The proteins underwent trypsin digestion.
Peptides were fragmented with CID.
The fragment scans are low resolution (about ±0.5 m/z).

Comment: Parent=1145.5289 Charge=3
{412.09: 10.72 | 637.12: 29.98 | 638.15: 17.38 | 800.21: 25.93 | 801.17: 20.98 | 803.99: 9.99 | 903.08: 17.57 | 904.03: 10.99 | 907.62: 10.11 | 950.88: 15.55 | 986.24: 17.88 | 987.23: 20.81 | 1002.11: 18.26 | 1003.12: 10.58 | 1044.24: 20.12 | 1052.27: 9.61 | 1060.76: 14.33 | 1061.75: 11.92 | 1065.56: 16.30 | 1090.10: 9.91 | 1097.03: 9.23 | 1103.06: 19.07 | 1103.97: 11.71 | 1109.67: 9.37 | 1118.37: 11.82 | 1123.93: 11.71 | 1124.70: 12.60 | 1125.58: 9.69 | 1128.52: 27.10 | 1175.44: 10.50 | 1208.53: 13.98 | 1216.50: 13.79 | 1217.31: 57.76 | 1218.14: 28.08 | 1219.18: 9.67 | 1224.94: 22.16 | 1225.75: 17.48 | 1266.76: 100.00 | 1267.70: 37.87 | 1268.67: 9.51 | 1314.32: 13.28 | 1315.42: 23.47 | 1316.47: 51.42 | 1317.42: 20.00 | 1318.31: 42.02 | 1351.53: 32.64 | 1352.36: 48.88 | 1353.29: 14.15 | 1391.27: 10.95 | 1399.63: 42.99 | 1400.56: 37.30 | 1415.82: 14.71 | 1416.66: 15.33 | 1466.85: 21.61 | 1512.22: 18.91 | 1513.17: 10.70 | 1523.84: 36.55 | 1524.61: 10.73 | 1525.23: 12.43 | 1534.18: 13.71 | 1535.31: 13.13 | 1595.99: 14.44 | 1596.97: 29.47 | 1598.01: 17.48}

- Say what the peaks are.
  412.09 (y(4)+) | 637.12 (y(6)+ +PQ) | 800.21 (y(7)+ +Y) | 986.24 (y(8)+ +W) | 1314.32 (y(12)+) | 1044.24 (y(20)++) | 1123.93 (y(21)++ +C[Carbamidomethyl]) | 1217.31 (y(23)++ +EG) | 1266.76 (y(24)++ +V) | 1316.47 (y(25)++ +V) | 1351.53 (y(26)++ +A) | 1415.82 (y(27)++ +Q) | 1523.84 (y(29)++ +DT) | 1596.97 (y(30)++ +M[Oxidation]) | 903.08 (b(9)+) | 950.88 (b(19)++) | 1060.76 (b(21)++ +GY) | 1175.44 (b(24)++ +GGD) | 1224.94 (b(25)++ +V) | 1318.31 (b(26)++ +W) | 1399.63 (b(27)++ +Y) | 1512.22 (b(29)++ +PQ) | 1595.99 (b(31)++ +PA) | 904.03 (b(9)+ 13C)

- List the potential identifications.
  #1 GAIM[Oxidation]DTQAVVEGC[Carbamidomethyl]SSGHIAGYGGDVWYPQPAPK (99%)

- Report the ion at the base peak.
  The peak at m/z 1266.76 is the ion y(24)++, which here means the last 24 residues (VEGCSSGHIAGYGGDVWYPQPAPK), charge 2+.

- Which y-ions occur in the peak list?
  y4, y6, y7, y8, y12, y20, y21, y23, y24, y25, y26, y27, y29 and y30.